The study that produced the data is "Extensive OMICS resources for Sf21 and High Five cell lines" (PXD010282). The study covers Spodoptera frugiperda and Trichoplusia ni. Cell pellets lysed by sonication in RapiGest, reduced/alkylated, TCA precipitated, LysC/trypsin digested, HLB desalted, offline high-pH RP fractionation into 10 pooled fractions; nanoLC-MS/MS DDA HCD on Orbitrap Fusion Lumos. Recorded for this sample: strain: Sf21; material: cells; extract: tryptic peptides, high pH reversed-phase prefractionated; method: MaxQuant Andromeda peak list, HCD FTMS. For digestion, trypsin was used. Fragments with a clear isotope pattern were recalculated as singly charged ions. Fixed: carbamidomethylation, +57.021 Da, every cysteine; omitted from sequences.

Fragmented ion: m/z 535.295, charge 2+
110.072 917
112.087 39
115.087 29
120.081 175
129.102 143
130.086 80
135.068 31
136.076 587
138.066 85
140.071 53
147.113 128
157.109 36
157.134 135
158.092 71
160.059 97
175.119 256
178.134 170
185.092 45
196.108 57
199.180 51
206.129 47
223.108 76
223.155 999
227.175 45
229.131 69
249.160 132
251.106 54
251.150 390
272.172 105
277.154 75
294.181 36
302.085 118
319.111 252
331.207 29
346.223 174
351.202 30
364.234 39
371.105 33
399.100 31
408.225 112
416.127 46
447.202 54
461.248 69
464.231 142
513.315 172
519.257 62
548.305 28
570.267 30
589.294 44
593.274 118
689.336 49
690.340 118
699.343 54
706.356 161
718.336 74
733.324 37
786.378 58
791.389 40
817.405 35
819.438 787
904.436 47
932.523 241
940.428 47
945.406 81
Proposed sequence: HILIETGMR
Confidence: secure, 99%
Alternative assignments: -
Formula: C46H80N14O13S; Monoisotopic mass: 1068.5750 Da; Backbone bonds with an ion: 6 of 8; Order taken from the database: T6-M8
Marked peaks: 110.072: immonium H, 112.087: immonium R-NH3, 157.109: y1-H2O, 158.092: y1-NH3, 175.119: y1, 199.180: int IL-CO, 223.155: a2, 227.175: int IL, 251.150: b2, 346.223: b3-H2O, 364.234: b3, 447.202: y4-NH3, 464.231: y4, 593.274: y5, 706.356: y6, 819.438: y7, 932.523: y8